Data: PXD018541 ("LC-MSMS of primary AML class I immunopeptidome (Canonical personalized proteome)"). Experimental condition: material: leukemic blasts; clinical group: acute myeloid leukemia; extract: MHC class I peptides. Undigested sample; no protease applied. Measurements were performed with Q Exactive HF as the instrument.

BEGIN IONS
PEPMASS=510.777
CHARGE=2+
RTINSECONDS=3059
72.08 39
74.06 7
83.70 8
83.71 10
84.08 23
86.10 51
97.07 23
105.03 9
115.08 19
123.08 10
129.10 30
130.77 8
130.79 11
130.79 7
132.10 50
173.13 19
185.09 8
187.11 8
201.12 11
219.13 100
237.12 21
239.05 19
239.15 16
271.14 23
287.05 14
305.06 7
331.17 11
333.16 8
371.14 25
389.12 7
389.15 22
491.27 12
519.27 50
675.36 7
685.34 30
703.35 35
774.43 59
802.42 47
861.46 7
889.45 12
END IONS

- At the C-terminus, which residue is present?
  Leucine or isoleucine [L/I].

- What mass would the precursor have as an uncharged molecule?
  Evaluating 2 × (m/z − 1.00728) gives 1019.539 Da.

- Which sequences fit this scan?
  YRAQPSVSL
Est. probability: 99%

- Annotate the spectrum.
  imm(V) 72.08
imm(L/I) 86.10
y(1)+ 132.10
internal PS 185.09
internal SV 187.11
y(2)-H2O+ 201.12
y(2)+ 219.13
a(4)+ 491.27
b(4)+ 519.27
a(6)+ 675.36
b(6)-H2O+ 685.34
b(6)+ 703.35
a(7)+ 774.43
b(7)+ 802.42
a(8)+ 861.46
b(8)+ 889.45

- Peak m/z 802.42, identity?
  At m/z 802.42 the ion is b(7)+, which denotes the first 7 residues (YRAQPSV), charge 1+.

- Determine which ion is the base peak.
  The ion at m/z 219.13 is y(2)+, corresponding to the last 2 residues (SL), charge 1+.

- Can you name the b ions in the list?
  b4, b6, b7 and b8.